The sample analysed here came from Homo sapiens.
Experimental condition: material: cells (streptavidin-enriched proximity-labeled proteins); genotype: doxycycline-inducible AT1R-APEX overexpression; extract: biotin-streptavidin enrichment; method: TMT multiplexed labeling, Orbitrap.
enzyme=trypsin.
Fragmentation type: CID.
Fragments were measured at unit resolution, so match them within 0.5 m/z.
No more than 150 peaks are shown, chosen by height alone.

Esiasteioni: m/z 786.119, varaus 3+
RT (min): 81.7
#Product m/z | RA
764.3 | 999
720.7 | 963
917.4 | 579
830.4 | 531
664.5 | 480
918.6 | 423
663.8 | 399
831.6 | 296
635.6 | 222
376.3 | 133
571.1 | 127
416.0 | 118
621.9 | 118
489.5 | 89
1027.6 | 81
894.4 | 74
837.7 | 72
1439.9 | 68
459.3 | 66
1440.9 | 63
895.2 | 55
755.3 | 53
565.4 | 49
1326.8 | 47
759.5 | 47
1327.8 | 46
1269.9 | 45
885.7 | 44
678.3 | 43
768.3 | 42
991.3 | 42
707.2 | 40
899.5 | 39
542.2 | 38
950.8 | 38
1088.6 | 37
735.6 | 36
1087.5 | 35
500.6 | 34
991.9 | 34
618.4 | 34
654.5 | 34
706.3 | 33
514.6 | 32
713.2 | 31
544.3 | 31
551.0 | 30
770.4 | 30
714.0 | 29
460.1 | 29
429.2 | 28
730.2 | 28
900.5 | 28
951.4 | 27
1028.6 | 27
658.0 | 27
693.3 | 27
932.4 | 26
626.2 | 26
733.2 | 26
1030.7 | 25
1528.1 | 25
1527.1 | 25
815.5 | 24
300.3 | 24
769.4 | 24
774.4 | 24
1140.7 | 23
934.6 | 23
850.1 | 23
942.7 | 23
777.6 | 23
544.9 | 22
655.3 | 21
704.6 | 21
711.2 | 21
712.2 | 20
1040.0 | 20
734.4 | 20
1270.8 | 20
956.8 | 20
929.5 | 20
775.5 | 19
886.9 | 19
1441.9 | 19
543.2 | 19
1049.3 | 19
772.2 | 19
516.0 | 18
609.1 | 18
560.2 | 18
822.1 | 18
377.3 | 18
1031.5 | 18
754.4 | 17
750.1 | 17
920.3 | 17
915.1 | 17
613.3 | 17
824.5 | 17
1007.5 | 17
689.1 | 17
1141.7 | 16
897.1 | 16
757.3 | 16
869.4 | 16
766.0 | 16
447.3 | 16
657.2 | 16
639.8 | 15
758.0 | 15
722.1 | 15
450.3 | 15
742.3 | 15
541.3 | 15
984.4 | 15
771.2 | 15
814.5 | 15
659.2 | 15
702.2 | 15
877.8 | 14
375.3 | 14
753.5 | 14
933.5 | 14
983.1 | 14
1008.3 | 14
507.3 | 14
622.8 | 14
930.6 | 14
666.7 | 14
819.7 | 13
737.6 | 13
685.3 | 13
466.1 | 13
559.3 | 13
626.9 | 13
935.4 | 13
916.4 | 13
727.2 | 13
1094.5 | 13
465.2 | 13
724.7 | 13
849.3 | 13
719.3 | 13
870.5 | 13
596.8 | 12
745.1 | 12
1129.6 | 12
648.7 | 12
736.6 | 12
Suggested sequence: (tmt)-LVVLDEELEGISPDELK(tmt) - 99%
Molecular formula: C100[13C]8H180N20[15N]2O35; Explained intensity: 54%; Cleavages seen: 10 of 16; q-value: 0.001; From protein: Glia maturation factor beta (GMFB, P60983); Protein's organism: Homo sapiens; Precursor neutral mass: 2355.335 Da
Fragment assignments: 764.3 is b12++, 720.7 is b11++, 917.4 is y6, 830.4 is y5, 663.8 is b10++, 635.6 is b9++, 376.3 is y1, 571.1 is b8++, 416.0 is y5++, 489.5 is y2, 1027.6 is b7, 1439.9 is b11, 1440.9 is b11 isotope, 1326.8 is b10, 1327.8 is b10 isotope, 1269.9 is b9, 1087.5 is y8, 618.4 is y3, 654.5 is b4, 544.3 is y8++, 1028.6 is b7 isotope, 1030.7 is y7, 1140.7 is b8, 934.6 is b15++, 1270.8 is b9 isotope, 377.3 is y1 isotope, 1031.5 is y7 isotope, 1141.7 is b8 isotope